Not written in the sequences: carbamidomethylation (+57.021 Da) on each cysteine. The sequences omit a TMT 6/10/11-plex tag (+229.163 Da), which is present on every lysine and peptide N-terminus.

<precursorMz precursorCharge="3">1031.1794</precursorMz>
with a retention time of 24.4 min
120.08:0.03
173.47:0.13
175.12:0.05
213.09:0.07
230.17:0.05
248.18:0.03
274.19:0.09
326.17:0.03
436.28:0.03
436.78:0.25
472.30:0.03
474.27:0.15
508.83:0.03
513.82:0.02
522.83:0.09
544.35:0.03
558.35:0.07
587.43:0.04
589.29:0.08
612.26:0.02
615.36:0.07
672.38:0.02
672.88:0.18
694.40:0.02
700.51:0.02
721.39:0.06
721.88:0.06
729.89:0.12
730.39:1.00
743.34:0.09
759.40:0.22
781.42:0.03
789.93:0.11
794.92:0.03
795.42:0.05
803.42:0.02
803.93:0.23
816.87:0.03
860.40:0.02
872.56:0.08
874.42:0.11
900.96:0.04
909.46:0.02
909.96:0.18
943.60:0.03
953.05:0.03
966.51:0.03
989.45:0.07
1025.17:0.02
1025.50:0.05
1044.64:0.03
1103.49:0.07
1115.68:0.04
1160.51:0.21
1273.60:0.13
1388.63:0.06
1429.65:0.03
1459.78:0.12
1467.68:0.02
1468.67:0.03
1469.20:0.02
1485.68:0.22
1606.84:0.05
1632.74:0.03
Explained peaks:
175.12: y_1
274.19: y_2
474.27: y_4
589.29: y_5
759.40: y_7
874.42: y_8
989.45: y_9
1103.49: y_10
1160.51: y_11
1273.60: y_12
1388.63: y_13
1485.68: y_14
743.34: y_14++
1632.74: y_15
816.87: y_15++
587.43: b_1
700.51: b_2
872.56: b_4
436.78: b_4++
943.60: b_5
472.30: b_5++
1044.64: b_6
522.83: b_6++
1115.68: b_7
558.35: b_7++
615.36: b_8++
672.88: b_9++
1459.78: b_10
730.39: b_10++
1606.84: b_11
803.93: b_11++
909.96: b_13++
966.51: b_14++
1467.68: y_14-H2O
513.82: b_6-H2O++
721.39: b_10-H2O++
721.88: b_10-NH3++
794.92: b_11-H2O++
795.42: b_11-NH3++
900.96: b_13-H2O++
1025.17: prec-H2O+++
1025.50: prec-NH3+++
213.09: internal PD
326.17: internal PDL
612.26: internal PDLGND
120.08: Imm-F
230.17: tag ion
1468.67: y_14-H2O 13C
Best hit: KIGDATANDDFPDLGNDDGIDAEVR, probability 99%
PTMs: only the fixed ones; Chemical formula: C125[13C]8H209N33[15N]2O49; Calculated monoisotopic mass: 3090.5147 Da; Mass error: +0.5 ppm; Explained intensity: 87%; Backbone bonds with an ion: 21 of 24; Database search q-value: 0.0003; Source protein: CID domain-containing protein (CTHT_0067800, G0SGW4); Position in protein: 389-413; Protein's organism: Chaetomium thermophilum; Precursor neutral mass: 3090.516 Da; Order not fixed by the main ion series: G3-D4, G19-I20, A22-E23

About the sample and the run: Organism of origin: Thermochaetoides thermophila. Sample conditions: strain: CGMCC 3.17990; material: mycelium; medium: CCM medium; time: 3 days growth; temperature: 30, 50 and 55 °C mixed in one TMT set; fraction: 1. The enzyme used for digestion was trypsin. For these measurements the instrument was Q Exactive Plus and fragmentation was done by HCD.